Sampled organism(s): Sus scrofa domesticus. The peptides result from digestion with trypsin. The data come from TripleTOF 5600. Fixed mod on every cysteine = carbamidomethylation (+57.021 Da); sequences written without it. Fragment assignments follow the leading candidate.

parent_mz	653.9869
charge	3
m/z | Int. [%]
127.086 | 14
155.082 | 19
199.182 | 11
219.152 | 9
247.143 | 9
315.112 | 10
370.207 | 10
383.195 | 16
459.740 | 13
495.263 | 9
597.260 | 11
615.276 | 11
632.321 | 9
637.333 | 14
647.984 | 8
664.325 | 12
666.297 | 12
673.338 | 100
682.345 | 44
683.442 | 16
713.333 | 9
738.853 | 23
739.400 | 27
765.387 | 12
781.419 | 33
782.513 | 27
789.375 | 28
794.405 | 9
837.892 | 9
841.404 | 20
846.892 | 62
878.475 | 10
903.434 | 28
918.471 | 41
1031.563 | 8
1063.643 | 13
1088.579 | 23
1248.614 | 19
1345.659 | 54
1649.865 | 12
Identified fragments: 682.345 = y6; 781.419 = y7 +V; 918.471 = y8 +H; 459.740 = y8²⁺; 1031.563 = y9 +L; 1088.579 = y10 +G; 1248.614 = y11 +C; 1345.659 = y12 +P; 673.338 = y12²⁺; 738.853 = y13²⁺ +M; 789.375 = y14²⁺ +T; 846.892 = y15²⁺ +D; 903.434 = y16²⁺ +L; 155.082 = b2 +GP; 383.195 = b4 +LD; 615.276 = b6 +TM; 664.325 = y12-H2O²⁺; 837.892 = y15-H2O²⁺; 597.260 = b6-H2O; 127.086 = a2; 647.984 = precursor-H2O³⁺; 315.112 = int. PCG
Leading candidate: GPLDTMPCGLHVYSVASR
Confidence: 99%
Other contenders: n/a
Theoretical neutral mass: 1958.9343 Da
Backbone bonds with an ion: 11 of 17
Source protein: Uncharacterized protein (A0A5G2QJQ4)
Residues: 646-663
Species: Sus scrofa
Observed mass: 1958.939 Da
Order not fixed by the main ion series: G1-P2, Y13-R18